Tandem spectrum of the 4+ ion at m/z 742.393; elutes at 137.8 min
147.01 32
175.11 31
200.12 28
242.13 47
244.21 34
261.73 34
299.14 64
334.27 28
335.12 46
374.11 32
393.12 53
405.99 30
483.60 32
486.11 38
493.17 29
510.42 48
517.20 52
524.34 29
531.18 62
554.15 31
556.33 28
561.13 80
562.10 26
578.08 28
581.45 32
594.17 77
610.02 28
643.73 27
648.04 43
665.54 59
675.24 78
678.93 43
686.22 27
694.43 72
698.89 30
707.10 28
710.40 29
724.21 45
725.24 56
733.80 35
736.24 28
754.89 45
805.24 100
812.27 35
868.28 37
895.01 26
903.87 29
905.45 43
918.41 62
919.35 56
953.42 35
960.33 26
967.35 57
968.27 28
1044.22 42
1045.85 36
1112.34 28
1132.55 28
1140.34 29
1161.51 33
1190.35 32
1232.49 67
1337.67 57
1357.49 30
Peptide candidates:
- ALQHQLVDQQARLQESFDTILDNRK, probability 90%
PTMs: none
Elemental formula: C127H208N40O42
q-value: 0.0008
Protein: UPF0500 protein C1orf216 homolog (Q8BP99)
Location: 187-211
Species: Mus musculus
Precursor neutral mass: 2965.543 Da
Stretches of unproven order: A1-Q5, L6-D8, R12-L13, E15-R24
Marked peaks:
| m/z | ion |
|---|---|
| 147.01 | y1 |
| 517.20 | b9 2+ |
| 578.08 | b5 |
| 581.45 | b10 2+ |
| 686.22 | b12-H2O 2+ or b12-NH3 2+ |
| 733.80 | y12 2+ |
| 868.28 | y14 2+ |
| 903.87 | y15 2+ |
| 905.45 | b8 |
| 967.35 | y16 2+ |
| 1161.51 | b10 or b20 2+ |
| 1232.49 | b11 |
| 1337.67 | y11 |

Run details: This one is from Mus musculus. The peptides come from proteins digested with trypsin. Which instrument and fragmentation? Orbitrap Fusion Lumos and HCD. Expect fragment mass errors of up to 0.5 m/z.